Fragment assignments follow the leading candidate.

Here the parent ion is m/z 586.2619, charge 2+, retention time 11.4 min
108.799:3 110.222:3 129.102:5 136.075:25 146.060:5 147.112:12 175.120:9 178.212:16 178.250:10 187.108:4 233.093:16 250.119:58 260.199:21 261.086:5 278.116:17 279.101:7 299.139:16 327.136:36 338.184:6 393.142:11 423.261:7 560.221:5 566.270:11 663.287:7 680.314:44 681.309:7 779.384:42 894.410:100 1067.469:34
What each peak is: 136.075 is immonium Y; 175.120 is y1; 250.119 is a2; 261.086 is b2-NH3; 278.116 is b2; 279.101 is int(YD); 338.184 is y2; 393.142 is b3; 566.270 is y4; 663.287 is y5-NH3; 680.314 is y5; 779.384 is y6; 894.410 is y7
Likeliest peptide: NYDVNNNYR (99%)
Molecular formula: C49H70N16O18 | Calculated mass: 1170.5054 Da | Cleavages seen: 6 of 8 | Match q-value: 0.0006 | Residues whose order the peaks leave open: N1-Y2

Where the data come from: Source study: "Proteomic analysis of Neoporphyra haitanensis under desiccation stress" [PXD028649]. The sample was obtained from Pyropia haitanensis. The sample: material: thalli; treatment: hydrated (control). Proteins were subjected to digestion with trypsin. Mass spectrometer Orbitrap Fusion Lumos, fragmentation HCD.